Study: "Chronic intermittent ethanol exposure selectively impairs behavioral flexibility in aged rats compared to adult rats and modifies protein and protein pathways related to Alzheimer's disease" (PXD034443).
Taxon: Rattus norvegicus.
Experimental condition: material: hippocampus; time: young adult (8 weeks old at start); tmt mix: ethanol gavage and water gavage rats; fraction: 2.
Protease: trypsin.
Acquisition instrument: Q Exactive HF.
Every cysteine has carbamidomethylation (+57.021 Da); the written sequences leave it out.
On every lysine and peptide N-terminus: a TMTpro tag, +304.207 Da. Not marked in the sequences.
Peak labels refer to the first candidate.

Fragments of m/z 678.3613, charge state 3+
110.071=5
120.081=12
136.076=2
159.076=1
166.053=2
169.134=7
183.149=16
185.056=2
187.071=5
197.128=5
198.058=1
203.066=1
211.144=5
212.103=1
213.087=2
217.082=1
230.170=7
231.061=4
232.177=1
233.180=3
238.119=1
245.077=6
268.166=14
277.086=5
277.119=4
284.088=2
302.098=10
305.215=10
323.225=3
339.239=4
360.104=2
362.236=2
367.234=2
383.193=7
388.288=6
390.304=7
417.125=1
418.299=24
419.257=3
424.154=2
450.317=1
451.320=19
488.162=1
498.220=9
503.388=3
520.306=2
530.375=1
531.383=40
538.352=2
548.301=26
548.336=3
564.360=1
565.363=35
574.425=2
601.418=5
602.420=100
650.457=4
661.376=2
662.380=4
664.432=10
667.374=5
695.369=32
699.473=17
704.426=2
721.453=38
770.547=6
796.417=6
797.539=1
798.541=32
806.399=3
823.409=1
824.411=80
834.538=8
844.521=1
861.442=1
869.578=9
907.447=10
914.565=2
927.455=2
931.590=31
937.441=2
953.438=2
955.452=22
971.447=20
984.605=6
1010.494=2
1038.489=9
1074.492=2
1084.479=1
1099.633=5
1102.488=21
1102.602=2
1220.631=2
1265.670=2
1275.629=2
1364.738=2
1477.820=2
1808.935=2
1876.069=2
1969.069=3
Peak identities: imm F 120.08; int. GE-CO 159.08; int. PL-CO 183.15; int. GE 187.07; int. PL 211.14; int. PLG 268.17; int. EF 277.12; tag ion 305.22; b1 362.24; int. PLGV 367.23; b2 419.26; y1 451.32; a3 520.31; b3 548.30; y2-NH3 548.34; y2 565.36; y3 664.43; a4 667.37; b4 695.37; y4-NH3 704.43; y4 721.45; a5 796.42; b5-H2O 806.40; b5 824.41; y5 834.54; y6-NH3 914.57; a6 927.46; y6 931.59; b6-H2O 937.44; b6 955.45; b7-CH4SO 1038.49; a7 1074.49; b7-H2O 1084.48; b7 1102.49
Hits:
  GGEFEMM(ox)PLGVNK | weak, 60%
  GGEFEM(ox)MPLGVNK | weak, 40%
Neutral mass: 2032.062 Da